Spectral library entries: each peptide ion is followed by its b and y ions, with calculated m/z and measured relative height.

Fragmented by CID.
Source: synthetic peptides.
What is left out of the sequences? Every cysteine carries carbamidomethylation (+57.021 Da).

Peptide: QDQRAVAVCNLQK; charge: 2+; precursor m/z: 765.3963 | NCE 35
1) 244.0928 [1] b2
2) 275.1714 [4] y2
3) 388.2554 [4] y3
4) 502.2984 [5] y4
5) 514.7507 [1] b9^2+
6) 528.2525 [3] b4
7) 571.7722 [2] b10^2+
8) 599.2896 [2] b5
9) 628.3142 [4] b11^2+
10) 643.8535 [100] y11^2+
11) 662.3290 [16] y5
12) 692.3435 [7] b12^2+
13) 698.3580 [14] b6
14) 701.3670 [23] y12^2+
15) 769.3951 [2] b7
16) 832.4346 [11] y7
17) 868.4636 [19] b8
18) 931.5030 [2] y8
19) 1002.5401 [3] y9
20) 1028.4941 [5] b9
21) 1142.5371 [5] b10
22) 1158.6412 [1] y10
23) 1255.6212 [9] b11
24) 1383.6798 [4] b12

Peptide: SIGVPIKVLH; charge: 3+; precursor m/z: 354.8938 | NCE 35
1) 156.0768 [1] y1
2) 201.1234 [10] b2
3) 431.7791 [100] y8^2+
4) 488.3211 [1] y9^2+
5) 496.3242 [2] y4

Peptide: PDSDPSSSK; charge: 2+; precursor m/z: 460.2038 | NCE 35
1) 147.1128 [2] y1
2) 213.0870 [17] b2
3) 234.1448 [2] y2
4) 300.1190 [5] b3
5) 321.1768 [2] y3
6) 408.2089 [2] y4
7) 411.6774 [1] y8^2+
8) 415.1460 [73] b4
9) 505.2617 [100] y5
10) 599.2308 [1] b6
11) 620.2886 [5] y6
12) 686.2628 [1] b7
13) 707.3206 [39] y7
14) 773.2948 [2] b8
15) 822.3476 [21] y8

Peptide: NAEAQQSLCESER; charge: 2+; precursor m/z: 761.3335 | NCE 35
1) 304.1616 [7] y2
2) 315.1299 [20] b3
3) 386.1670 [14] b4
4) 391.1936 [25] y3
5) 514.2256 [15] b5
6) 520.2361 [29] y4
7) 568.7537 [4] y9^2+
8) 604.2722 [5] y10^2+
9) 642.2842 [33] b6
10) 668.7935 [30] y11^2+
11) 680.2668 [82] y5
12) 704.3121 [6] y12^2+
13) 729.3162 [13] b7
14) 793.3509 [34] y6
15) 842.4003 [20] b8
16) 880.3829 [100] y7
17) 1002.4309 [11] b9
18) 1008.4415 [60] y8
19) 1131.4735 [16] b10
20) 1136.5001 [43] y9
21) 1207.5372 [50] y10
22) 1218.5055 [6] b11
23) 1336.5797 [7] y11
24) 1347.5481 [6] b12

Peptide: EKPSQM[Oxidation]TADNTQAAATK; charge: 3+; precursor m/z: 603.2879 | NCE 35
1) 445.2078 [12] b8^2+
2) 461.2718 [12] y5
3) 502.7213 [25] b9^2+
4) 559.7428 [25] b10^2+
5) 570.2882 [25] b5
6) 589.3304 [12] y6
7) 674.2959 [12] b12^2+
8) 690.3781 [12] y7
9) 775.8594 [100] y15^2+
10) 804.4210 [12] y8
11) 889.4084 [12] b8
12) 919.4479 [25] y9

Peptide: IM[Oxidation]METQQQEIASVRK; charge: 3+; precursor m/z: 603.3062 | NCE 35
1) 261.1267 [6] b2
2) 392.1672 [1] b3
3) 489.3144 [3] y4
4) 521.2098 [3] b4
5) 529.8013 [1] y9^2+
6) 560.3515 [6] y5
7) 593.8306 [15] y10^2+
8) 644.3544 [9] y11^2+
9) 673.4355 [2] y6
10) 708.8757 [8] y12^2+
11) 750.3161 [1] b6
12) 774.3959 [100] y13^2+
13) 802.4781 [2] y7
14) 847.9136 [17] y14^2+

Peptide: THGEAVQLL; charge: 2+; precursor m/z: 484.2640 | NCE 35
1) 245.1860 [18] y2
2) 362.1747 [11] b7^2+
3) 373.2445 [9] y3
4) 418.7167 [100] b8^2+
5) 425.1779 [1] b4
6) 496.2150 [2] b5
7) 595.2834 [16] b6
8) 672.3926 [1] y6
9) 723.3420 [43] b7
10) 836.4261 [19] b8

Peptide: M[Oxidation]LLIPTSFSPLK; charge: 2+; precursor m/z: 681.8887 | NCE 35
1) 261.1267 [15] b2
2) 357.2496 [3] y3
3) 374.2108 [42] b3
4) 444.2816 [3] y4
5) 487.2949 [30] b4
6) 591.3501 [1] y5
7) 876.4825 [100] y8
8) 919.4957 [2] b8
9) 989.5666 [22] y9
10) 1006.5278 [2] b9
11) 1102.6506 [9] y10
12) 1103.5806 [4] b10